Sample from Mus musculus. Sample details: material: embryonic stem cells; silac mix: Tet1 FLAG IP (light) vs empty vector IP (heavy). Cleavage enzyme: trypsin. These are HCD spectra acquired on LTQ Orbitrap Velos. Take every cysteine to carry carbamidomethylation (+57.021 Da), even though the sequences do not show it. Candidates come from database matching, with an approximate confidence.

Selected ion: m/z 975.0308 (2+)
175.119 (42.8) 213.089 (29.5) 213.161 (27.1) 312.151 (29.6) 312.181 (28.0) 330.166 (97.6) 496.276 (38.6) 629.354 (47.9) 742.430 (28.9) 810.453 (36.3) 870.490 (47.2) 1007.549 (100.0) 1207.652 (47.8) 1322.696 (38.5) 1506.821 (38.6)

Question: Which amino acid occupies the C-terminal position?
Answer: R (arginine).

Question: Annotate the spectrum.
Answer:
* 175.12 = y1
* 213.09 = b2-18
* 213.16 = int(VL)
* 312.15 = b3-18
* 312.18 = y2
* 330.17 = b3
* 496.28 = b5-18
* 629.35 = y5
* 742.43 = y6
* 810.45 = y14^2
* 870.49 = y7
* 1007.55 = y8
* 1207.65 = b11
* 1322.70 = y11
* 1506.82 = y13

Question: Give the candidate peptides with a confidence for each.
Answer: ETVLAIDSIHQLGFIHR 0.99

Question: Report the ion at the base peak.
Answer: It is y8 at m/z 1007.549: the last 8 residues (HQLGFIHR), charge 1+.